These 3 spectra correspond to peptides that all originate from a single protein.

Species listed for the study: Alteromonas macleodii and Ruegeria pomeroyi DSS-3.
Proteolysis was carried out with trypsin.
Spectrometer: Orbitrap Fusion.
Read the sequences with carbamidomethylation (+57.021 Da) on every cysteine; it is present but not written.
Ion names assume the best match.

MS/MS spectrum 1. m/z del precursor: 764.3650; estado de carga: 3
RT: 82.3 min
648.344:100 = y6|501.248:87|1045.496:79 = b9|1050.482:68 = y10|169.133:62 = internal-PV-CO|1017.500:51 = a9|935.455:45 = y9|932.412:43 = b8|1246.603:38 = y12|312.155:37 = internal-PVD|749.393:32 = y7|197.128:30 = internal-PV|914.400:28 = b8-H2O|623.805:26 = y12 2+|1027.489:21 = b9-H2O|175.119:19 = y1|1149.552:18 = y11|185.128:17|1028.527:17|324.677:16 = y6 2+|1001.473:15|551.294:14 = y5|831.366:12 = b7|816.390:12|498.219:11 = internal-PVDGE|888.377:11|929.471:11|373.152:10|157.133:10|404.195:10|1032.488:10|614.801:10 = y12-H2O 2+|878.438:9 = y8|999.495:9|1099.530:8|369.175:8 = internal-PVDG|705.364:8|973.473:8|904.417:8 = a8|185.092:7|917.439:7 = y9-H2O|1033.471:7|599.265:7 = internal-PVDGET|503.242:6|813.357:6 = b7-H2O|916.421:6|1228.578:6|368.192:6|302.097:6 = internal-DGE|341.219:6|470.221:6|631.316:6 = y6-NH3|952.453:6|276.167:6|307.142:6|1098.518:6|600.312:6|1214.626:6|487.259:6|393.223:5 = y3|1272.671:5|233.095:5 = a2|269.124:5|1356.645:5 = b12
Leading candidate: EMIDRGETIPVDGETPGTFAR
Estimated probability: 90%
Apparently also in the isolation window: IAAGSVVLSEVPPCK (2+, m/z 763.91): b2 (185.128) | y2 (307.142) | y3 (404.195) | y4 (501.248) | y5 (600.312) | y7 (816.390) | y8 (929.471)

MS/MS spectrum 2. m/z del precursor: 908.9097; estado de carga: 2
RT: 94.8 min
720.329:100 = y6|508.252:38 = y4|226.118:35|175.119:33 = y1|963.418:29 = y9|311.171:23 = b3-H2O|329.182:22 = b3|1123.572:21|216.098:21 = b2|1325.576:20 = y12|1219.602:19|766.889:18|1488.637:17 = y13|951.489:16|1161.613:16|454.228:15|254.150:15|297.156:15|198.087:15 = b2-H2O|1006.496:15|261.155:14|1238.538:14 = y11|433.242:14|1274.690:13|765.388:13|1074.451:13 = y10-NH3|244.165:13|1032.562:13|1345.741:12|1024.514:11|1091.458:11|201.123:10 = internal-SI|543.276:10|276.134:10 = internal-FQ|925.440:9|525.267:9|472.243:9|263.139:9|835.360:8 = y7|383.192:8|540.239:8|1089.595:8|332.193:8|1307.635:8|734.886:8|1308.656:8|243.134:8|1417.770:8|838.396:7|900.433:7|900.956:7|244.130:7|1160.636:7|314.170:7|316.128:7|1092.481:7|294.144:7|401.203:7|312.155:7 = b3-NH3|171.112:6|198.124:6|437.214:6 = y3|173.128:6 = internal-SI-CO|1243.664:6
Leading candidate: QSIYSFQGADPDAFDR
Estimated probability: 99%
Apparently also in the isolation window: ASIEAALETGKDVVTANK (2+, m/z 908.98): y2 (261.155) | y3 (332.193) | b4 (401.203) | y4 (433.242) | b5 (472.243) | b6 (543.276) | y10 (1032.562) | y11 (1161.613) | y12 (1274.690)

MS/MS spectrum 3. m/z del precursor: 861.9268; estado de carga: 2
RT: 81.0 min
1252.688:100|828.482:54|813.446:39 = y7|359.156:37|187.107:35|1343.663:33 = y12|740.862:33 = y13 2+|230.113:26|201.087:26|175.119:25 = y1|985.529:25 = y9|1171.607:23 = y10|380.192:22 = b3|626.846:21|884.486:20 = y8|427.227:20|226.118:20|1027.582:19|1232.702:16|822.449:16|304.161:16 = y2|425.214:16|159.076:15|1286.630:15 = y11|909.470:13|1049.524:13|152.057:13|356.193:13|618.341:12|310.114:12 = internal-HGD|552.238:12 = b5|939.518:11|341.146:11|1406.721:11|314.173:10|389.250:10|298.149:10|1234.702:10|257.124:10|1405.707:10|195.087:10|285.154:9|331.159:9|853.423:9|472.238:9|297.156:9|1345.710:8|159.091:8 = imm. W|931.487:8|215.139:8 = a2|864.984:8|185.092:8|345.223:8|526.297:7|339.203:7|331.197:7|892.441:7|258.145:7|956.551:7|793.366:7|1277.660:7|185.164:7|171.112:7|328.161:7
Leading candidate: LEHGDWTAPALVEER
Estimated probability: 99%

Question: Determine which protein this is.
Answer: DNA 3'-5' helicase (SPO3873, Q5LLP9, Ruegeria pomeroyi).

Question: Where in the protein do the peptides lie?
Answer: QSIYSFQGADPDAFDR (434-449), EMIDRGETIPVDGETPGTFAR (556-576), LEHGDWTAPALVEER (892-906).

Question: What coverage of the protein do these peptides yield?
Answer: 52 of its 1118 residues (5%).